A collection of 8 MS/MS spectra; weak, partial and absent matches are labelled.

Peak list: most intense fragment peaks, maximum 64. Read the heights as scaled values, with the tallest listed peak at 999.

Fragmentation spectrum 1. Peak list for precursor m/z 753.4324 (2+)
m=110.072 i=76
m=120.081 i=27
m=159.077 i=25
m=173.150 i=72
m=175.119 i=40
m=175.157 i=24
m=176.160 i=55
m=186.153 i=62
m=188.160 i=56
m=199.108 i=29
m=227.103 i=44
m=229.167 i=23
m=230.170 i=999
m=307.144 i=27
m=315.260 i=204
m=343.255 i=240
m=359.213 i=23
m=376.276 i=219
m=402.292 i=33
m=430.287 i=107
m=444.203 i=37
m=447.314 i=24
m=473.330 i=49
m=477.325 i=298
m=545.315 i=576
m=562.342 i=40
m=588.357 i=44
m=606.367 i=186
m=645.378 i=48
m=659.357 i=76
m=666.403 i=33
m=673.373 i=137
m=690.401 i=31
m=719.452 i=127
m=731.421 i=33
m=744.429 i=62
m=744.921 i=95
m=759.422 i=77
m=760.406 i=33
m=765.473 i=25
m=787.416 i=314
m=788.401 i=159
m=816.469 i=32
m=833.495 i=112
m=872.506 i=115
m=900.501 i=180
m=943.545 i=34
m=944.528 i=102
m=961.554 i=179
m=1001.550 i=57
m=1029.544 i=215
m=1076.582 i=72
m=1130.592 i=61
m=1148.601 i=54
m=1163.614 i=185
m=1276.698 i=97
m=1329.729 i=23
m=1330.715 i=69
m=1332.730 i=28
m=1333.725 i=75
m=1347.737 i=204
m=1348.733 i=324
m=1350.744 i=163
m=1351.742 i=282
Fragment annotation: y(1) +K(tmt) (376.276), y(2) +T (477.325), y(3) +E (606.367), y(4) +L (719.452), y(5) +N (833.495), y(6) +Q (961.554), y(7) +D (1076.582), y(8) +S (1163.614), b(1) +(tmt)-L (343.255), b(2) +S (430.287), b(3) +D (545.315), b(4) +Q (673.373), b(5) +N (787.416), b(6) +L (900.501), b(7) +E (1029.544), b(8) +T (1130.592), y(3)-H2O (588.357), y(5)-NH3 (816.469), y(6)-H2O (943.545), y(6)-NH3 (944.528), a(1) (315.260), a(2) (402.292), a(4) (645.378), a(5) (759.422), a(6) (872.506), a(7) (1001.550), prec-H2O 2+ (744.429), prec-NH3 2+ (744.921), tag ion (230.170)
Match: (tmt)-LSDQNLETK(tmt) - 0.99
Protein match: Eukaryotic translation initiation factor 4G1, isoform B (eIF4G1, A8DZ29)
Order not shown by the fragments: none

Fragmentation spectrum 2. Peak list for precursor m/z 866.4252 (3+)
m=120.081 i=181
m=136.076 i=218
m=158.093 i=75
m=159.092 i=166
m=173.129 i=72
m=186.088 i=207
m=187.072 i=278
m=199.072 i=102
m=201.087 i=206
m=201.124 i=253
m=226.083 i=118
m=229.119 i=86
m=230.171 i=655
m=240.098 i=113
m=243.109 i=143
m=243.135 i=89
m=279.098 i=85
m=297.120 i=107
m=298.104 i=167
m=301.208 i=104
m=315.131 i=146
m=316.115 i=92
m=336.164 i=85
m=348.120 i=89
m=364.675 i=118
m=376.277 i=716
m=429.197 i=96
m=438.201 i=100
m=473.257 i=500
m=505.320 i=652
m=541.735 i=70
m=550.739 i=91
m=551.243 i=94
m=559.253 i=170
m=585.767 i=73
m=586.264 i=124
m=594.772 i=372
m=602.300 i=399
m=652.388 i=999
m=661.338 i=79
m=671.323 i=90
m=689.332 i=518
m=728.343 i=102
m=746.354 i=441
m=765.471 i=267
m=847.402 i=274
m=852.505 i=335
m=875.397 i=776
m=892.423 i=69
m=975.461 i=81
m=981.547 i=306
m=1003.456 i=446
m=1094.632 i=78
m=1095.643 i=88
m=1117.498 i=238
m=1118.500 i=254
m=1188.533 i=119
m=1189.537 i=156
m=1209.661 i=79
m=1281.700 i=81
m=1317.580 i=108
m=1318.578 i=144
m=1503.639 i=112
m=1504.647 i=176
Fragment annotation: y(1) +K(tmt) (376.277), y(2) +E (505.320), y(3) +F (652.388), y(4) +L (765.471), y(5) +S (852.505), y(6) +E (981.547), y(7) +I (1094.632), y(8) +D (1209.661), b(1) +(tmt)-A (301.208), b(3) +GD (473.257), b(4) +E (602.300), b(5) +S (689.332), b(6) +G (746.354), b(7) +E (875.397), b(8) +Q (1003.456), b(9) +N (1117.498), b(10) +A (1188.533), b(11) +E (1317.580), b(13) +AD (1503.639), b(5)-H2O (671.323), b(6)-H2O (728.343), a(5) (661.338), a(7) (847.402), a(8) (975.461), int(NA-CO) (158.093), int(SL-CO) (173.129), int(NA) (186.088), int(GE) (187.072), int(AE) (201.087), int(SL) (201.124), int(DI) (229.119), int(QN) (243.109), int(IE) (243.135), int(GEQ-H2O) (297.120), int(EAD-H2O) (298.104), int(GEQ) (315.131), int(EAD) (316.115), int(EADI) (429.197), immonium F (120.081), tag ion (230.171), y(7) isotope (1095.643), b(9) isotope (1118.500), b(10) isotope (1189.537), b(11) isotope (1318.578), b(13) isotope (1504.647)
Match: (tmt)-AGDESGEQNAEADIESLFEK(tmt) - 0.99
Protein match: LD15904p (pzg, Q9VP57)
Order not shown by the fragments: G2-D3

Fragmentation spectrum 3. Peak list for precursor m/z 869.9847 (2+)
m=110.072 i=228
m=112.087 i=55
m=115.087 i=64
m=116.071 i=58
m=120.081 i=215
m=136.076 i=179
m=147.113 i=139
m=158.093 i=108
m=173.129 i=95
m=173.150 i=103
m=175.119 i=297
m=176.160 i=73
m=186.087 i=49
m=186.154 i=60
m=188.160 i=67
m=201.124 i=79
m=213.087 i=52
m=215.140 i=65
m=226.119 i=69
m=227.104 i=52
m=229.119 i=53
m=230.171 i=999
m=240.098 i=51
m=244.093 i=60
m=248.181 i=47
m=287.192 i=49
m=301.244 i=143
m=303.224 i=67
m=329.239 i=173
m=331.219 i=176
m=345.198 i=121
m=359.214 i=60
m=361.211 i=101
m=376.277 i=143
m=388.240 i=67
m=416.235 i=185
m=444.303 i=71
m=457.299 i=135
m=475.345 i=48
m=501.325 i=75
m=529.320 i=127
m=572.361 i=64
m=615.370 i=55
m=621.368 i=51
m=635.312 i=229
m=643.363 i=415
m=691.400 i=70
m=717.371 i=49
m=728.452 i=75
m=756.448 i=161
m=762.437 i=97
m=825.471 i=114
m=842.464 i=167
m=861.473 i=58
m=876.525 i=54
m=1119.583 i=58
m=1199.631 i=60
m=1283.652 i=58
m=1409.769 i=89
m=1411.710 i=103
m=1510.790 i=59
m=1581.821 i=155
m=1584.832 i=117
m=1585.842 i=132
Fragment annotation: y(1) +K(tmt) (376.277), y(2) +V (475.345), b(1) +(tmt)-T (331.219), b(2) +I (444.303), b(3) +Q (572.361), a(1) (303.224), prec-NH3 2+ (861.473), immonium Y (136.076), tag ion (230.171)
Match: (tmt)-TIQLDDGYEVK(tmt) - 0.90
Protein match: Pre-mRNA-processing factor 19 (Prp19, Q7KLW9)
Order not shown by the fragments: L4-E9

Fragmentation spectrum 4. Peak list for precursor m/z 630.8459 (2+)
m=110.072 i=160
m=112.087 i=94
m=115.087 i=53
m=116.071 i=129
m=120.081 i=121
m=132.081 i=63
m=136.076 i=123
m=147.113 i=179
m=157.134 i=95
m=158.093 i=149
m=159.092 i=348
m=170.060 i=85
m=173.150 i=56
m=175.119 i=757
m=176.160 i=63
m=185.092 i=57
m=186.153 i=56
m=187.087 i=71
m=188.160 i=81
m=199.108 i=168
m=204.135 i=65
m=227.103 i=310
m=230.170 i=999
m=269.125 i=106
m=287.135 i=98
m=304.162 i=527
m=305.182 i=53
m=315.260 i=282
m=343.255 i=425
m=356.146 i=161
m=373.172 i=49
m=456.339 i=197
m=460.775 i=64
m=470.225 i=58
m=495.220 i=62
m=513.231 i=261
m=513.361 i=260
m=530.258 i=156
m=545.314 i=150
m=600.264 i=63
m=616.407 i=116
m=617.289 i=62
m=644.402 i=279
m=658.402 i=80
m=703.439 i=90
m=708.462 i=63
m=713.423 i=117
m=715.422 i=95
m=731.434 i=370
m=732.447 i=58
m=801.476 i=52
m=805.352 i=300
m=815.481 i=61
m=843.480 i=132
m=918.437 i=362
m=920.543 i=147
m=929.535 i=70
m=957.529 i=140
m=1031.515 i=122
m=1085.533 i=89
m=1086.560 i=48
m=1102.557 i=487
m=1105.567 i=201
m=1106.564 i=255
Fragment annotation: y(1) +R (175.119), y(2) +E (304.162), y(4) +PE (530.258), y(5) +S (617.289), y(7) +GM (805.352), y(8) +I (918.437), b(1) +(tmt)-L (343.255), b(2) +I (456.339), b(3) +G (513.361), b(4) +M (644.402), b(5) +S (731.434), b(7) +PE (957.529), y(1)-NH3 (158.093), y(2)-NH3 (287.135), y(4)-NH3 (513.231), y(5)-NH3 (600.264), b(5)-H2O (713.423), a(1) (315.260), a(4) (616.407), a(5) (703.439), a(7) (929.535), int(SP) (185.092), int(PE-CO) (199.108), int(PE) (227.103), int(PEE) (356.146), immonium R-NH3 (112.087), tag ion (230.170)
Match: (tmt)-LIGMSPEER - 0.99
Order not shown by the fragments: P6-E7

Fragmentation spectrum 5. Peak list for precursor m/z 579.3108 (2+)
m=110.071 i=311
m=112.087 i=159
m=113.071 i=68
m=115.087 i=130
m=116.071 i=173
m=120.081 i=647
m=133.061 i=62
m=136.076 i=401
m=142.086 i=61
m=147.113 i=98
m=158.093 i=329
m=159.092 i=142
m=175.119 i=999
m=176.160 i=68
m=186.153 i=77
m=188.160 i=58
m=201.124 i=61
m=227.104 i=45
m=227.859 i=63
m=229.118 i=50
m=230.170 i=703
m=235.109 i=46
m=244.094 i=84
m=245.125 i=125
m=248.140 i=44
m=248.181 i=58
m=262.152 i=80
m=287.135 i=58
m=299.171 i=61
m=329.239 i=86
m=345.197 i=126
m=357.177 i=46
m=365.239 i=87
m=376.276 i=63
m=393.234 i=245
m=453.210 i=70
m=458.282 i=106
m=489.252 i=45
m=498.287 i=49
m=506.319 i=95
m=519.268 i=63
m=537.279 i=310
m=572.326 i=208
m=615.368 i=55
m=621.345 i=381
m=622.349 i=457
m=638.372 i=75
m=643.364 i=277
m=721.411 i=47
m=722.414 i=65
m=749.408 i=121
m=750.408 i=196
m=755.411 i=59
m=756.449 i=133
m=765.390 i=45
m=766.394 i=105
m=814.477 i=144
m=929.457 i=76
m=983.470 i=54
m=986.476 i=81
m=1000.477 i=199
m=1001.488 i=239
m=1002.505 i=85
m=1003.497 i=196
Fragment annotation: y(1) +R (175.119), y(2) +S (262.152), y(4) +QF (537.279), y(6) +LD (765.390), b(1) +(tmt)-Y (393.234), b(2) +L (506.319), b(3) +D (621.345), b(4) +Q (749.408), y(1)-NH3 (158.093), y(2)-NH3 (245.125), y(4)-H2O (519.268), a(1) (365.239), a(4) (721.411), int(LDQ) (357.177), immonium R-NH3 (112.087), immonium F (120.081), immonium Y (136.076), tag ion (230.170)
Match: (tmt)-YLDQFSR - 0.99
Protein match: Fatty acid synthase (FASN1, B7Z001)
Order not shown by the fragments: none

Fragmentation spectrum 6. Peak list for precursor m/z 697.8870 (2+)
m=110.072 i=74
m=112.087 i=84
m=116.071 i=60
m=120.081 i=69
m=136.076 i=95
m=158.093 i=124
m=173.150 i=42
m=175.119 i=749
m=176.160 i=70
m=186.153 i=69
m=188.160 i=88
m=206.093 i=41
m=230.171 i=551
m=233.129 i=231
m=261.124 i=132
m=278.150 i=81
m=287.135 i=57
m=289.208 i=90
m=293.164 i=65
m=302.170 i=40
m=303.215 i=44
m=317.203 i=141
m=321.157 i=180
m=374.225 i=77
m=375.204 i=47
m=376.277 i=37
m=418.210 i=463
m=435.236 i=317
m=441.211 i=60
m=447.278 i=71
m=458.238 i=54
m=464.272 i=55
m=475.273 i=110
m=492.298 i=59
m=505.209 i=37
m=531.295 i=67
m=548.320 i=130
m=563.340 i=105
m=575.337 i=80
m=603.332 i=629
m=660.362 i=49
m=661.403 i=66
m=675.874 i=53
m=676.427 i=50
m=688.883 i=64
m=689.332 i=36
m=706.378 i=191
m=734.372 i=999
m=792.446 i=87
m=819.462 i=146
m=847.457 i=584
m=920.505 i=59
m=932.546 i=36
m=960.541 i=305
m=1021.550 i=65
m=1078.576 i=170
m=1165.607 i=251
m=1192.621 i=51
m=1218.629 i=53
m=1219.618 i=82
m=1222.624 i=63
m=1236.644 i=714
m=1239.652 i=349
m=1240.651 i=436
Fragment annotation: y(1) +R (175.119), y(3) +PY (435.236), y(4) +L (548.320), y(5) +I (661.403), y(6) +M (792.446), y(7) +Q (920.505), y(8) +T (1021.550), y(9) +G (1078.576), b(1) +(tmt)-S (317.203), b(2) +G (374.225), b(3) +T (475.273), b(4) +Q (603.332), b(5) +M (734.372), b(6) +I (847.457), b(7) +L (960.541), y(1)-NH3 (158.093), y(2)-NH3 (321.157), y(3)-NH3 (418.210), y(4)-NH3 (531.295), a(1) (289.208), a(3) (447.278), a(4) (575.337), a(5) (706.378), a(6) (819.462), a(7) (932.546), prec-H2O 2+ (688.883), int(PY-CO) (233.129), int(PY) (261.124), int(GTQ) (287.135), immonium R-NH3 (112.087), immonium Y (136.076), tag ion (230.171)
Match: (tmt)-SGTQMILPYR - 0.99
Order not shown by the fragments: P8-Y9

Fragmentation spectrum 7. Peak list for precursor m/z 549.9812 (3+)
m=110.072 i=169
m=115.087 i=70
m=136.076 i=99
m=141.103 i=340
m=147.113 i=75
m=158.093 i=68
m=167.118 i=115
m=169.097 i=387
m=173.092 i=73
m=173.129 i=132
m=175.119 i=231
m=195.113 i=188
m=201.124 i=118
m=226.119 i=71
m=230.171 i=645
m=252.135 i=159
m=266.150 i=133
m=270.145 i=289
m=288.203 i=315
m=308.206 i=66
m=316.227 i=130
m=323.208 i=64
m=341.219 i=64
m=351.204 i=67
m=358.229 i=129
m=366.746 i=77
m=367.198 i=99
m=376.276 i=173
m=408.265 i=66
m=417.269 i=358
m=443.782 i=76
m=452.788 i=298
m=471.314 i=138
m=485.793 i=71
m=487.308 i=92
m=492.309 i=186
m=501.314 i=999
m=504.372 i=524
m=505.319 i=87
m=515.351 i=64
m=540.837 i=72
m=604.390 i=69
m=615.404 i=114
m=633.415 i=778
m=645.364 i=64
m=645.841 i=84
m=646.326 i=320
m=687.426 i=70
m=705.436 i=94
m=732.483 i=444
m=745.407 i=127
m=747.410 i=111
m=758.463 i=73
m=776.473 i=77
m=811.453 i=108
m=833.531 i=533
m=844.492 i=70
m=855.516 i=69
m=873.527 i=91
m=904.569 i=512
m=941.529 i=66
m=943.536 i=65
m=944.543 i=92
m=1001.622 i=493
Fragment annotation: y(1) +K(tmt) (376.276), y(3) 2+ +VR (316.227), y(9) 2+ (645.364), b(4) (646.326), y(2)-NH3 (515.351), tag ion (230.171)
Match: (tmt)-ETADLEEVRK(tmt) - 0.65

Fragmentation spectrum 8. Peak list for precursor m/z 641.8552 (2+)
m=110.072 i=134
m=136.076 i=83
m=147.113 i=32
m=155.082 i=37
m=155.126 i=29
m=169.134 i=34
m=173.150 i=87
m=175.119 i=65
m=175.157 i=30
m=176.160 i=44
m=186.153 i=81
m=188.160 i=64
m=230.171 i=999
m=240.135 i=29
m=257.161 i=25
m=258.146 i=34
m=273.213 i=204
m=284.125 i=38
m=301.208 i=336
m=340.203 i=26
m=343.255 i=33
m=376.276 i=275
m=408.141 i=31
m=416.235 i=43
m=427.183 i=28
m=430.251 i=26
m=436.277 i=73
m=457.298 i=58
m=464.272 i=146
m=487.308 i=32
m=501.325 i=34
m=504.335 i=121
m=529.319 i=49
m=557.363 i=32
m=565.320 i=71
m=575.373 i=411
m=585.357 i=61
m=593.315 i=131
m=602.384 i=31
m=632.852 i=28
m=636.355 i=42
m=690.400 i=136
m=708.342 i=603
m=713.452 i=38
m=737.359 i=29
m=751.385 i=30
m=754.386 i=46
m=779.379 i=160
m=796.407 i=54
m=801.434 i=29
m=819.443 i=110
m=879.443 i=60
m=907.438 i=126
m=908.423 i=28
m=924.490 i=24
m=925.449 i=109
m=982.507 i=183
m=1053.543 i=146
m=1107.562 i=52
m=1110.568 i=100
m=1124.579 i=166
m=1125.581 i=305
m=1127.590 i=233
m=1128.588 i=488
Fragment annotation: y(1) +K(tmt) (376.276), y(2) +Q (504.335), y(3) +A (575.373), y(4) +D (690.400), y(5) +E (819.443), y(6) +Y (982.507), b(1) +(tmt)-A (301.208), b(2) +Y (464.272), b(3) +E (593.315), b(4) +D (708.342), b(5) +A (779.379), b(6) +Q (907.438), y(2)-NH3 (487.308), y(3)-H2O (557.363), y(5)-H2O (801.434), a(1) (273.213), a(2) (436.277), a(3) (565.320), a(5) (751.385), a(6) (879.443), prec-H2O 2+ (632.852), int(YED) (408.141), immonium Y (136.076), tag ion (230.171)
Match: (tmt)-AYEDAQK(tmt) - 0.99
Order not shown by the fragments: none

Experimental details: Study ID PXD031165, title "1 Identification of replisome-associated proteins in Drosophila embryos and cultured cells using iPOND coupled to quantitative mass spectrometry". Sample origin: Drosophila melanogaster. The sample: extract: iPOND streptavidin pull-down of EdU-labelled nascent chromatin; multiplexed conditions: EdU pulse and thymidine chase replicates. Enzymatic digestion was performed using trypsin. Fragmentation method: HCD.